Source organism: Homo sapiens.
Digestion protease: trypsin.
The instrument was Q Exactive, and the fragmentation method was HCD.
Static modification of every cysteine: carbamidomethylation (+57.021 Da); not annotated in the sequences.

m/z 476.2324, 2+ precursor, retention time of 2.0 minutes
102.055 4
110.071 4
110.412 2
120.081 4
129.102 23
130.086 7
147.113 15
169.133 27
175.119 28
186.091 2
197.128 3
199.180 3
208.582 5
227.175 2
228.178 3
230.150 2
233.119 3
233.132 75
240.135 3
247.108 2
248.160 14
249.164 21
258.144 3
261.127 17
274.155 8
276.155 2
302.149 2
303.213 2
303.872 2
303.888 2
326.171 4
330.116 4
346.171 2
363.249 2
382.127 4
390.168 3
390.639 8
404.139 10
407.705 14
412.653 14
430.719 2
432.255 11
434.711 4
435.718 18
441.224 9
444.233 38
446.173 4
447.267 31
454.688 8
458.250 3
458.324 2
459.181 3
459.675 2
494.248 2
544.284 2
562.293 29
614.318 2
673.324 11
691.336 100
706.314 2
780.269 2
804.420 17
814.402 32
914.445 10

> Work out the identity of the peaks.
102.055: immonium E, 175.119: y1, 197.128: b2-CH4SO, 233.132: a2, 261.127: b2, 303.213: y2, 326.171: b3-CH4SO, 346.171: y6++, 390.168: b3, 444.233: parent-CH4SO++, 447.267: y4, 544.284: y5-H2O, 562.293: y5, 673.324: y6-H2O, 691.336: y6, 804.420: y7

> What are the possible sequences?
{"M(+15.99)IEDSGKR": "firm, 99%"}

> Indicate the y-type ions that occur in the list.
y1, y2, y4, y5, y6 and y7.

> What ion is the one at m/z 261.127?
The m/z 261.127 peak is b2, meaning the first 2 residues (MI), charge 1+.